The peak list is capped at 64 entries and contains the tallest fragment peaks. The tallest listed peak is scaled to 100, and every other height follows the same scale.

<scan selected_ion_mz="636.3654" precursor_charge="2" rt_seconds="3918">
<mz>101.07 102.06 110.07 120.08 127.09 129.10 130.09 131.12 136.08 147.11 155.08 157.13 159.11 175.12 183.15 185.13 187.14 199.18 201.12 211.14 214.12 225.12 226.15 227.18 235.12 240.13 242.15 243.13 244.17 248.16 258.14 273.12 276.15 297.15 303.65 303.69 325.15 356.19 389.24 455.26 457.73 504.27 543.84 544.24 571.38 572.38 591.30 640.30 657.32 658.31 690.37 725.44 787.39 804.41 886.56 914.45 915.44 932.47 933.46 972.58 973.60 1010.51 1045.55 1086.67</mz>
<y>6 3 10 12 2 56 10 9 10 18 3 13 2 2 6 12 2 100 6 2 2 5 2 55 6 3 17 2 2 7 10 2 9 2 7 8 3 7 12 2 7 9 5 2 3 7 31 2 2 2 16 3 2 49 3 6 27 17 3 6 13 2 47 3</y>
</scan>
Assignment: LILQNVSDLEK (secure)
Modified residues: none | Cleavages seen: 9 of 10 | Source protein: RNA-binding transcriptional accessory protein (IGS65_004305, A0AAX1K4J3) | Location: 126-136 | Residues whose order the peaks leave open: none
Peak annotations: 101.07 [immonium Q]; 102.06 [immonium E]; 129.10 [y_1-18]; 130.09 [y_1-17]; 147.11 [y_1]; 199.18 [a_2]; 214.12 [int(NV)]; 225.12 [int(LE-18)]; 227.18 [b_2]; 242.15 [int(LQ)]; 243.13 [int(LE)]; 258.14 [y_2-18]; 276.15 [y_2]; 356.19 [int(LQN)]; 389.24 [y_3]; 455.26 [int(LQNV)]; 457.73 [y_8-18^2]; 504.27 [y_4]; 591.30 [y_5]; 690.37 [y_6]; 804.41 [y_7]; 914.45 [y_8-18]; 915.44 [y_8-17]; 932.47 [y_8]; 1045.55 [y_9]

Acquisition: The sample under study is from Streptococcus mutans serotype C. Sample details: material: cytoplasmic membrane; medium: Terleckyj defined medium; genotype: wild type. Proteolysis: trypsin. Analysis was carried out on Q Exactive HF.